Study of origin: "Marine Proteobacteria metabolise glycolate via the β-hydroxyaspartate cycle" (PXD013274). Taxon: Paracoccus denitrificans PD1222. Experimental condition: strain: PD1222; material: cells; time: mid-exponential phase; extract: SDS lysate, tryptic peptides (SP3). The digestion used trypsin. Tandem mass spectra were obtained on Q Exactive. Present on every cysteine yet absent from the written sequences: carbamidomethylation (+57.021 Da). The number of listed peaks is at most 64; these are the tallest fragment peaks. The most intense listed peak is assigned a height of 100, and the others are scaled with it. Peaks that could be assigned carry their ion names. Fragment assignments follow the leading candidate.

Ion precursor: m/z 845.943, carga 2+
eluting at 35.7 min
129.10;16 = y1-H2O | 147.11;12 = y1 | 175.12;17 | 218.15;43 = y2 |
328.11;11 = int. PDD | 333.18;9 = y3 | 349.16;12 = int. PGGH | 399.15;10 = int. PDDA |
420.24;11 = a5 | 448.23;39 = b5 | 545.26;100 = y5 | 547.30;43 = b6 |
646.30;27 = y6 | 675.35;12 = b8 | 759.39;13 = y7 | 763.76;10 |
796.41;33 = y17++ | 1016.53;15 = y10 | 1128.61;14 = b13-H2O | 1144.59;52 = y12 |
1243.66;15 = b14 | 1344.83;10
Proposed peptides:
1. VPGGHVGAGTVLTPDDAK - 99%
Modifications: none
Elemental formula: C73H119N21O25
Calculated mass: 1689.8686 Da
Intensity explained: 93%
Bond coverage: 11 of 17
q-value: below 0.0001
Protein match: 2-dehydro-3-deoxy-phosphogluconate aldolase (Pden_1245, A1B1F6)
Organism: Paracoccus denitrificans
Measured neutral mass: 1689.871 Da
Residues whose order the peaks leave open: P2-H5, G7-A8, G9-V11